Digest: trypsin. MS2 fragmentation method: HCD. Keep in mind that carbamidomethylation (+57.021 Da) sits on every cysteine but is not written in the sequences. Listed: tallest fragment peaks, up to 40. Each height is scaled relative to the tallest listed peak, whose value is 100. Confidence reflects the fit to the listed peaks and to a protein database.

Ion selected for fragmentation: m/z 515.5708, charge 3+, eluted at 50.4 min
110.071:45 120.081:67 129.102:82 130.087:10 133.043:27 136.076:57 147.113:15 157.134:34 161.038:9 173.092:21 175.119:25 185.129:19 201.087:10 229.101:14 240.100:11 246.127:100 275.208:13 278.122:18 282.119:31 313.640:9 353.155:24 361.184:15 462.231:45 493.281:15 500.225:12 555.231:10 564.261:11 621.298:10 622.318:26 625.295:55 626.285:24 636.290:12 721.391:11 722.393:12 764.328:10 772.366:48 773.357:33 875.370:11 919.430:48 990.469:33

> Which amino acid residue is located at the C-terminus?
Arginine, symbol R.

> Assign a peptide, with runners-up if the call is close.
1. CISGHAFFYTGER: confident, 99%

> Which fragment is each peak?
imm. H	110.07
imm. F	120.08
a1+	133.04
imm. Y	136.08
y1+	175.12
a2+	246.13
b5++	278.12
int. SGH	282.12
b6++	313.64
int. SGHA	353.16
y3+	361.18
y4+	462.23
b5+	555.23
y5+	625.30
y11++	636.29
y6+	772.37
y7+	919.43
y8+	990.47

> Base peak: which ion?
That's a2+ at m/z 246.127, in other words the first 2 residues (CI), charge 1+, minus CO.

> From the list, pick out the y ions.
y1, y3, y4, y5, y6, y7, y8 and y11.

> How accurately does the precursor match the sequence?
The m/z should be 515.5699 in theory, so the error is +1.8 ppm.

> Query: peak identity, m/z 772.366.
m/z: 772.366 | Ion: y6+ | Description: the last 6 residues (FYTGER), charge 1+